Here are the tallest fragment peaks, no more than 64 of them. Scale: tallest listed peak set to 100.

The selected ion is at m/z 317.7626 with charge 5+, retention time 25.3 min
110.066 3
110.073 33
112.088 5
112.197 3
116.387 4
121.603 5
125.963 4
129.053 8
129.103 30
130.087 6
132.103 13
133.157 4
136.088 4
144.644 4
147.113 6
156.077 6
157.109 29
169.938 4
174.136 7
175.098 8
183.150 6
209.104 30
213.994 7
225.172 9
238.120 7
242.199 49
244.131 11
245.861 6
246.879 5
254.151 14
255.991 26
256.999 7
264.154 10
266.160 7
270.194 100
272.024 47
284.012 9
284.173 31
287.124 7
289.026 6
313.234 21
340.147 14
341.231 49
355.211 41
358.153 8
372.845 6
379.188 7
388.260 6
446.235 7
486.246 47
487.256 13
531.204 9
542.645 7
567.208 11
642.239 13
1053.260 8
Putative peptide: RLAEDDKDGVMAHK
Match confidence: high
Alternative assignments: none found
Mods: none
Explained intensity: 56%
Observed mass: 1583.777 Da
Ions assigned: 147.11 = y1+, 284.17 = y2+, 355.21 = y3+, 486.25 = y4+, 379.19 = y7++, 270.19 = b2+, 341.23 = b3+, 129.10 = y1-H2O+, 130.09 = y1-NH3+, 242.20 = a2+, 313.23 = a3+, 209.10 = int. AH, 244.13 = int. DK, 340.15 = int. MAH, 110.07 = imm. H, 112.09 = imm. R-NH3

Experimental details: Species of origin: Homo sapiens. The protease here was trypsin. The fragmentation method was HCD.